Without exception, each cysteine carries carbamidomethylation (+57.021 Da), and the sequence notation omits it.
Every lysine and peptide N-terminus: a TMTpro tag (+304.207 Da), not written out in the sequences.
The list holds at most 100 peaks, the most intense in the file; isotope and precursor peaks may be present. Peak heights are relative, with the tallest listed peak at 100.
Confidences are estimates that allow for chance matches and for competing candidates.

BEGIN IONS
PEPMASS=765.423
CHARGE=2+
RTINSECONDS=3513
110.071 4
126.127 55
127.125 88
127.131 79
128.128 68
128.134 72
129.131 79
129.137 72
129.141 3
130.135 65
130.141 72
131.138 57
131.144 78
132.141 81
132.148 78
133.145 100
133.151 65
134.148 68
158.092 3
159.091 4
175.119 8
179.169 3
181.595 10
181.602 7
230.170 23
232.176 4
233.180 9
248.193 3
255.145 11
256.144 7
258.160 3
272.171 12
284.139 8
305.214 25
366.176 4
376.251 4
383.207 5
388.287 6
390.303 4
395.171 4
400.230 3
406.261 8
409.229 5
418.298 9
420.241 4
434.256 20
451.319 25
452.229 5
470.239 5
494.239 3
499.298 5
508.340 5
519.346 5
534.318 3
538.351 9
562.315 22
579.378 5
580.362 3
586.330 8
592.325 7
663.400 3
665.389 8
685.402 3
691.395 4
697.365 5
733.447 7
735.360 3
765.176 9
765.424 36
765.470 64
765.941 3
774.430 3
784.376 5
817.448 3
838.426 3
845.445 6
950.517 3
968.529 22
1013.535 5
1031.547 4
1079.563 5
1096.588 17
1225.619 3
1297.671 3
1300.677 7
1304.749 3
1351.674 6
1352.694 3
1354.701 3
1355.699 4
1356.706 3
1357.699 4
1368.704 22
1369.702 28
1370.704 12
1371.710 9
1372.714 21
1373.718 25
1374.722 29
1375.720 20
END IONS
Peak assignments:
y1 +R	175.119
y2 +P	272.171
y3 +Q	400.230
y4 +V	499.298
y5 +S	586.330
y6 +V	685.402
y8 +PW	968.529
y9 +Q	1096.588
b1 +E	434.256
b2 +Q	562.315
b4 +PW	845.445
b6 +VS	1031.547
y1-NH3	158.092
y2-NH3	255.145
y3-NH3	383.207
y8-H2O	950.517
y9-NH3	1079.563
b6-H2O	1013.535
a1	406.261
a2	534.318
a4	817.448
parent++	765.424
internal PWVS	470.239
internal PWVSVQ	697.365
imm(W)	159.091
intact tag	305.214
tag reporter	126.127
tag reporter	127.125
tag reporter	127.131
tag reporter	128.128
tag reporter	128.134
tag reporter	129.131
tag reporter	129.137
tag reporter	129.141
tag reporter	130.135
tag reporter	130.141
tag reporter	131.138
tag reporter	131.144
tag reporter	132.141
tag reporter	132.148
tag reporter	133.145
tag reporter	133.151
tag reporter	134.148
Proposed peptide: EQPWVSVQPR
Reliability: 0.99
Modifications: only the fixed ones; Elemental formula: C63[13C]7H109N17[15N]2O19; Theoretical neutral mass: 1528.8323 Da; Explained intensity: 74%; Bonds covered: 8 of 9; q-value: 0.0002; Taxon: Mus musculus; Observed mass: 1528.831 Da

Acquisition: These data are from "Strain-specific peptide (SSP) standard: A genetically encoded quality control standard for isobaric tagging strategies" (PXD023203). Sample source (organism): Mus musculus. Conditions of this sample: material: liver; mixed channels: liver from 8 mouse strains (129S1/SvImJ, A/J, C57BL/6J, CAST/EiJ, NOD/ShiLtJ, NZO/HlLtJ, PWK/PhJ, WSB/EiJ). Protease used: trypsin. MS instrument: Orbitrap Eclipse | fragmentation: HCD.